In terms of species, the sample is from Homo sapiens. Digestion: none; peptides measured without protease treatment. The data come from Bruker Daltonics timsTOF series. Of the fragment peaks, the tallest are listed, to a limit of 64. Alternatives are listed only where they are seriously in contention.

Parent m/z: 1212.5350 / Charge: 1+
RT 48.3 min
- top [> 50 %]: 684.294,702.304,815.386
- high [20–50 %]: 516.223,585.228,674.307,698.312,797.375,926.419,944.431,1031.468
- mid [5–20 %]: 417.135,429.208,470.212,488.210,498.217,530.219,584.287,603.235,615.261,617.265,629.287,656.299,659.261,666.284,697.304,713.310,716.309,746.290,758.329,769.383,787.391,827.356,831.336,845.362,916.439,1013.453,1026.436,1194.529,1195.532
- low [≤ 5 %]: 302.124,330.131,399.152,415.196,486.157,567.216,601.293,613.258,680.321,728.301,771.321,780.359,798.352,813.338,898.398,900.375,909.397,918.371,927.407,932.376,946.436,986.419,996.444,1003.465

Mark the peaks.
y5 = 697.304; y8 +VDD = 1026.436; b5 = 516.223; b6 +W = 702.304; b7 +I = 815.386; b8 +E = 944.431; b9 +S = 1031.468; b5-H2O = 498.217; b6-H2O = 684.294; b7-H2O = 797.375; b8-H2O = 926.419; b9-H2O = 1013.453; a6 = 674.307; a7 = 787.391; a8 = 916.439; a9 = 1003.465; p-H2O = 1194.529; p-NH3 = 1195.532; VDD internal = 330.131; DWI internal = 415.196; DDW internal = 417.135; WIE internal = 429.208; DDWI internal = 530.219; b8-H2O+i = 927.407

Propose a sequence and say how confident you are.
SVVDDWIESY (prob. 99%)

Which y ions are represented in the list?
y5 and y8.

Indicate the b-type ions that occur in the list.
b5, b6, b7, b8 and b9.

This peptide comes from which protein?
Cohesin subunit SA-1 (STAG1, Q8WVM7), residues 100 to 109; the same sequence is also encoded elsewhere (other genes: 1).

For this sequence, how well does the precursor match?
Compared with the calculated m/z (1212.5419), the error amounts to -5.7 ppm.